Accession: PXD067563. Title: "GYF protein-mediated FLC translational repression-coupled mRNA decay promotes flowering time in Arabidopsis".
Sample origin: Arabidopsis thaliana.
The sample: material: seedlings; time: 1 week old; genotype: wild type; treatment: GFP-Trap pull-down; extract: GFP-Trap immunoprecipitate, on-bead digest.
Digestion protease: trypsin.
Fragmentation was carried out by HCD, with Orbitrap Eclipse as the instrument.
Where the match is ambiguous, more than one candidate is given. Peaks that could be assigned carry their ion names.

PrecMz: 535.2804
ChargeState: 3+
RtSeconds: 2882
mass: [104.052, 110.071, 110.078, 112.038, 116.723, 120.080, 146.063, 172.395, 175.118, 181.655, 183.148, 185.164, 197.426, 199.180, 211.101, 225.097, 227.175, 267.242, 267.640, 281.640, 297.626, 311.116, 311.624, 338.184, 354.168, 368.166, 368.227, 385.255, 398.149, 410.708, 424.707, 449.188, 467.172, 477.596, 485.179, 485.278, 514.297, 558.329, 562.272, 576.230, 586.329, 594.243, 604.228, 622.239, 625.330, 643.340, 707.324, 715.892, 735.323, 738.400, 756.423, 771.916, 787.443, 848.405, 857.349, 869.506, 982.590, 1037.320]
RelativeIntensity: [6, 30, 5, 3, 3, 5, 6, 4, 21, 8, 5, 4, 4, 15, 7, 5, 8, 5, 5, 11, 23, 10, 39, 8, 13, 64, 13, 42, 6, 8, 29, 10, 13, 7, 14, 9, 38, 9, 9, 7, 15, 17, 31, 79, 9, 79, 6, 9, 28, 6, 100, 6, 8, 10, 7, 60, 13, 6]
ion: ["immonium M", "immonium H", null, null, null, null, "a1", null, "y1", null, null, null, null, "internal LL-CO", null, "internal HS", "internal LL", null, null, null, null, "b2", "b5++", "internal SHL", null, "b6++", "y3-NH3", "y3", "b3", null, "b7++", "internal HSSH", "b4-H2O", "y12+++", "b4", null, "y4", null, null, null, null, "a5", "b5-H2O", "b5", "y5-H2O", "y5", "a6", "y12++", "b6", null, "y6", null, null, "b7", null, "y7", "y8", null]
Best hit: [Acetyl]-MHSSHLLLEEPIR, 0.99
Modifications: acetylation on the N-terminus; Precursor error: +0.3 ppm; Share of listed intensity explained: 81%; Neutral mass: 1602.819 Da